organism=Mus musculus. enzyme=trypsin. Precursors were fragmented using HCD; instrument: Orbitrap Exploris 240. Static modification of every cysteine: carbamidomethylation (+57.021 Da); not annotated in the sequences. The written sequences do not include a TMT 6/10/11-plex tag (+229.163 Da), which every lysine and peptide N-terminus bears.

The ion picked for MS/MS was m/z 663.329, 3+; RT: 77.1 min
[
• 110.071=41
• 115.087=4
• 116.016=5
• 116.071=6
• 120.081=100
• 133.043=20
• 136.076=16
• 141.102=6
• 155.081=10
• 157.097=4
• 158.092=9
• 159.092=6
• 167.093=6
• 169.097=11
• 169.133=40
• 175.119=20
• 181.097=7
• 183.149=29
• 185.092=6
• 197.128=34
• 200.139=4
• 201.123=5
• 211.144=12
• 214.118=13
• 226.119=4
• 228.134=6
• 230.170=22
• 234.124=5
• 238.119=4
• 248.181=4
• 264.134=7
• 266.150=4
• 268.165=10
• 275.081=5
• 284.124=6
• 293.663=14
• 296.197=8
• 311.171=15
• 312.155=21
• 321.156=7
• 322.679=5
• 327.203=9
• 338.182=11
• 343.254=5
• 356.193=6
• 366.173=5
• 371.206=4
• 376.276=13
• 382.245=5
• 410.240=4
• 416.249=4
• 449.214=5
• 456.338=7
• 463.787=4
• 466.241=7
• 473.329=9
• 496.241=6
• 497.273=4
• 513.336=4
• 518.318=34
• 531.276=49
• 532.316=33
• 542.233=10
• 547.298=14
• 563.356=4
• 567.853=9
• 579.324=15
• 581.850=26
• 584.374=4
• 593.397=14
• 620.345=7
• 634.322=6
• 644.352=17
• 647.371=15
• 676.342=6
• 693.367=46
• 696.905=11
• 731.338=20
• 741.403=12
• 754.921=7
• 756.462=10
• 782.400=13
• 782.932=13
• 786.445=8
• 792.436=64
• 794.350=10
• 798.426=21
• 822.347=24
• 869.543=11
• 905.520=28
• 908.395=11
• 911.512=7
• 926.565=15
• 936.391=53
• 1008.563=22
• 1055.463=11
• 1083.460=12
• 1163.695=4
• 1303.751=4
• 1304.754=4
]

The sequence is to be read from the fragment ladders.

The precursor's neutral mass is 1986.965 Da, given m/z 663.329 and charge 3+.

y series from the C-terminal end, starting value H2O + H+ (19.018):
y1 175.119: +156.101 = R
y2 338.182: +163.063 = Y
y3 466.241: +128.059 = Q
y4 579.324: +113.083 = L/I
y5 693.367: +114.043 = N
y6 792.436: +99.069 = V
y7 905.520: +113.084 = L/I
Final y -> MH+: 1082.45 = a gap, left open

Starting from a proton (1.007), the b series reads from the N-terminus:
b1 416.249: +415.242 = W with the terminal +229.16
b2 531.276: +115.027 = D
b4 822.347: +291.071 = possibly C(+57.02) + M
b5 936.391: +114.044 = N
b6 1083.460: +147.069 = F

Partial sequence: WD<291.071>NFLVNLQYR. L is written for L/I.

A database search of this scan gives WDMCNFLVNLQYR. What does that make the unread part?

291.071 = MC(+57.02) (calculated 291.071)
Its calculated mass is 1986.965 Da, and the precursor gives 1986.965.

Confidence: very strong
Annotated peaks: {"imm. F": 120.08, "imm. C(cam)": 133.04, "imm. Y": 136.08, "y1-17": 158.09, "imm. W": 159.09, "y1": 175.12, "intact tag": 230.17, "y2-17": 321.16, "internal-LVN": 327.20, "y2": 338.18, "internal-NLQ": 356.19, "b1": 416.25, "y3-17": 449.21, "y3": 466.24, "b2": 531.28, "y4": 579.32, "a3": 634.32, "y5-17": 676.34, "y5": 693.37, "y6": 792.44, "a4": 794.35, "b4": 822.35, "y7": 905.52, "a5": 908.40, "b5": 936.39, "a6": 1055.46, "b6": 1083.46}